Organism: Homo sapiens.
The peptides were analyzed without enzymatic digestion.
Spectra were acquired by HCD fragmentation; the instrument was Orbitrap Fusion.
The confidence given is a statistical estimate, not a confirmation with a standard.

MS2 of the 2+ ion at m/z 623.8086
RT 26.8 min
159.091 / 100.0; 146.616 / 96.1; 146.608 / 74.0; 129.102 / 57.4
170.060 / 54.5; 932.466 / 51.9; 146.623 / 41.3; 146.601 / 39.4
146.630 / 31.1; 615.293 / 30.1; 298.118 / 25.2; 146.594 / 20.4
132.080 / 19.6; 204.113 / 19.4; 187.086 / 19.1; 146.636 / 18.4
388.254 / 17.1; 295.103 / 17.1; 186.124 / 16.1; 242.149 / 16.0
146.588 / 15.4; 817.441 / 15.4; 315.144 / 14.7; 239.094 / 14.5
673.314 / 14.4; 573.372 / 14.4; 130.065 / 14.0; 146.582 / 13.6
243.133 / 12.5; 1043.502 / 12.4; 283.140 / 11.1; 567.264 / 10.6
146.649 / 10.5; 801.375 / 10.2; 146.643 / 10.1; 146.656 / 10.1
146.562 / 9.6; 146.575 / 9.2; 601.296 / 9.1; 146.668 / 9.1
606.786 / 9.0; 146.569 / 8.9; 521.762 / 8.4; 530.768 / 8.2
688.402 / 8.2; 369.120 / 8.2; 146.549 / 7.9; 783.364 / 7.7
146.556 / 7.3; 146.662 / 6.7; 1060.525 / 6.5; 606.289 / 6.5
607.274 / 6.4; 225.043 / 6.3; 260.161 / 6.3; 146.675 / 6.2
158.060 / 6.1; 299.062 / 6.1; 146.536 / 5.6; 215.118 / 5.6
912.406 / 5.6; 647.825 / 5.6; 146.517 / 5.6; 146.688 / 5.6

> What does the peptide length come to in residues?
10 residues in total.

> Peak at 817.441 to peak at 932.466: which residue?
The spacing of 115.025 matches aspartate (D), whose residue mass is 115.027.

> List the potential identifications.
WQDEDGKKQL
Assignment confidence: 99%

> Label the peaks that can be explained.
* 159.091 = immonium W
* 242.149 = y2-H2O
* 243.133 = y2-NH3
* 260.161 = y2
* 298.118 = b2-NH3
* 315.144 = b2
* 388.254 = y3
* 521.762 = y9-H2O++
* 530.768 = y9++
* 573.372 = y5
* 615.293 = precursor-NH3++
* 688.402 = y6
* 817.441 = y7
* 932.466 = y8
* 1043.502 = y9-NH3
* 1060.525 = y9

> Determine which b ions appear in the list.
b2.